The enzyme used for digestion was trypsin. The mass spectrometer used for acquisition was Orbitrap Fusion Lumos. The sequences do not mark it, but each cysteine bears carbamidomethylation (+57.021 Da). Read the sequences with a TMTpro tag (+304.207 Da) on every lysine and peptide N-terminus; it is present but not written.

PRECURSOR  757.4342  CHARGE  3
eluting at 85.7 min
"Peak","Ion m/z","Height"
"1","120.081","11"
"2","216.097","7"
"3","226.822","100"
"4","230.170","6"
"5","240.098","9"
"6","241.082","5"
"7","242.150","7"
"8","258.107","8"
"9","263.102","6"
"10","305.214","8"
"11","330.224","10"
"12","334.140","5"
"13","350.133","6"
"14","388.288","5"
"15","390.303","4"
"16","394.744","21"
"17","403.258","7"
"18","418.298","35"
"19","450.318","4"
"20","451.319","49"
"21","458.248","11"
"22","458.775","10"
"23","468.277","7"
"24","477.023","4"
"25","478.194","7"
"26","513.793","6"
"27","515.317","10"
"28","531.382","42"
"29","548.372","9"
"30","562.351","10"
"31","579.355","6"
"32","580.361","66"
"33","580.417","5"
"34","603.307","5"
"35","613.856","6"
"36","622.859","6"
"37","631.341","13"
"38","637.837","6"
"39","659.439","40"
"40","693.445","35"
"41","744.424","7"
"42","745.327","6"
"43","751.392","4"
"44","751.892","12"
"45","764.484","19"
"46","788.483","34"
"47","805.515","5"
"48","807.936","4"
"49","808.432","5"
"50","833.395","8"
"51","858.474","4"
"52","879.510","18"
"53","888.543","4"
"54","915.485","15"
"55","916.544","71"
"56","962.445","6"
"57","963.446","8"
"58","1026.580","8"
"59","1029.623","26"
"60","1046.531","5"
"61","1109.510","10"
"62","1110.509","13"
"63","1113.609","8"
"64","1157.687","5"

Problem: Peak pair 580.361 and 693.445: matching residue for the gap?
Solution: Observed 113.084, residue mass 113.084, matched to leucine or isoleucine (L/I).

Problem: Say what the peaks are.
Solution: 451.32 is y1; 580.36 is y2; 693.45 is y3; 764.48 is y4; 879.51 is y5; 1026.58 is y6; 513.79 is y6(2+); 1113.61 is y7; 418.30 is b1; 531.38 is b2; 659.44 is b3; 788.48 is b4; 916.54 is b5; 1029.62 is b6; 1157.69 is b7; 562.35 is y2-H2O; 390.30 is a1; 888.54 is a5; 216.10 is int QS; 240.10 is int QE-H2O; 242.15 is int LQ; 258.11 is int QE; 263.10 is int FD; 334.14 is int FDA; 350.13 is int SFD; 478.19 is int QSFD; 120.08 is imm. F; 305.21 is whole tag

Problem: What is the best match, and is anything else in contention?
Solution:
#1 ILQEQIQSFDALEK - very strong

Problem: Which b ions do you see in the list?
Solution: b1, b2, b3, b4, b5, b6 and b7.

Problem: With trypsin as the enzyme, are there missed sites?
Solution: The peptide contains none.

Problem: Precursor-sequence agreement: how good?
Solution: Error -0.3 ppm vs. calculated m/z 757.4344.